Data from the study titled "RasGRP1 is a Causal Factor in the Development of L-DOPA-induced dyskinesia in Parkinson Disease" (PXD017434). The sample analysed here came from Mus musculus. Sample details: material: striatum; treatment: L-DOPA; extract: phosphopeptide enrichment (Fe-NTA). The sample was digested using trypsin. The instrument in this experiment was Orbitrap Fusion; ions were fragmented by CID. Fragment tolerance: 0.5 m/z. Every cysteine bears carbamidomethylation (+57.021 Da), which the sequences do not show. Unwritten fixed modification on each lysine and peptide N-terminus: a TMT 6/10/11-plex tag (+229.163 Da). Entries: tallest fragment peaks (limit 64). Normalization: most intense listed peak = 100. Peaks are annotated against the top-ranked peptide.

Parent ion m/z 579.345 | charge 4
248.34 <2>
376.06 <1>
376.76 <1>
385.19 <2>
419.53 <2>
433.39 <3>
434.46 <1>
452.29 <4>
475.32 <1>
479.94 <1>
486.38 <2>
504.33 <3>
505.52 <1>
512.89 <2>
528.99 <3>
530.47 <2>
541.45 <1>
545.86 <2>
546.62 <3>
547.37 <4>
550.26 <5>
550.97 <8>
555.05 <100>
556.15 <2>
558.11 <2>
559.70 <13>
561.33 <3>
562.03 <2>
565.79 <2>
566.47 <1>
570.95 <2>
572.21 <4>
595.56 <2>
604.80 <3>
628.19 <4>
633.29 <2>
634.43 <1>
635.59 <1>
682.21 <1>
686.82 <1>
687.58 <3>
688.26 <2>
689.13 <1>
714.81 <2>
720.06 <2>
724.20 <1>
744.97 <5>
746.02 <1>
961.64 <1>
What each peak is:
mz,ion
433.39,y2 +GK
504.33,y3 +A
545.86,y8^2
385.19,b3-H3PO4^2
595.56,b10-H3PO4^3
555.05,precursor-H3PO4^4
434.46,y2+i
505.52,y3+i
Putative peptide: LKS[+79.9663]KESLQEAGK, probability 0.90; or LKSKES[+79.9663]LQEAGK, probability 0.10
The doubt is over which residue is modified.
Calculated mass: 2313.3480 Da; Bond coverage: 3 of 11; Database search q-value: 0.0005; From protein: Monocarboxylate transporter 1 (Slc16a1, P53986); Position in protein: 208-219